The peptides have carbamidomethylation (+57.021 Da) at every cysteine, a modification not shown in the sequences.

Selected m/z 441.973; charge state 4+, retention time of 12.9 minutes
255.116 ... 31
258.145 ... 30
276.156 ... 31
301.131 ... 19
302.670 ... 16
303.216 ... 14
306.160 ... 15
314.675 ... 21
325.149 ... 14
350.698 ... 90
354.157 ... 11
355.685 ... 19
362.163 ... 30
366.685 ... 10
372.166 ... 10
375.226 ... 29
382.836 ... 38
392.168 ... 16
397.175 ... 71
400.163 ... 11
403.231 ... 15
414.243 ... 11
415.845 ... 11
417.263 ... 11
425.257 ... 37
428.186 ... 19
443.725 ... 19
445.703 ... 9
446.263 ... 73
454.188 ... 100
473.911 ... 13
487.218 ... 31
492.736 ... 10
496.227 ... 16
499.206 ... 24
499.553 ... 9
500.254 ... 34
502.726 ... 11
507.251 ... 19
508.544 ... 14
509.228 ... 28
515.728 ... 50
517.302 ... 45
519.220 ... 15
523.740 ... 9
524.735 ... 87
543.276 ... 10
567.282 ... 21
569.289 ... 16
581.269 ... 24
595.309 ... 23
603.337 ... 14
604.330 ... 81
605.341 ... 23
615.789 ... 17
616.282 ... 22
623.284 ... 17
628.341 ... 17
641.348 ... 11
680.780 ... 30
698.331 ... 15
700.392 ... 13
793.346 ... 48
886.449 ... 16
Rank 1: M(ox)LSHHGNPTGISAAVEK
Posterior probability: 98%
Theoretical neutral mass: 1763.8625 Da
Share of listed intensity explained: 46%
Organism: Myxococcus xanthus
Peaks accounted for:
- 258.145: y2-H2O+
- 276.156: y2+
- 302.670: y6++
- 350.698: y7-NH3++
- 375.226: y3+
- 397.175: b7++
- 445.703: b8++
- 446.263: y4+
- 487.218: b9-H2O++
- 496.227: b9++
- 515.728: b10-H2O++
- 517.302: y5+
- 524.735: b10++
- 604.330: y6+
- 615.789: b12-H2O++
- 616.282: b12-NH3++
- 700.392: y7-NH3+
- 793.346: b7+

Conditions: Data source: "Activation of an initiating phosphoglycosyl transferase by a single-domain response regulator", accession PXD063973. The analysed material came from Myxococcus xanthus DK 1622. Recorded for this sample: strain: DK1622 background; material: cells. Proteolysis was carried out with trypsin. Tandem mass spectra were obtained on Orbitrap Exploris 480 by means of HCD fragmentation.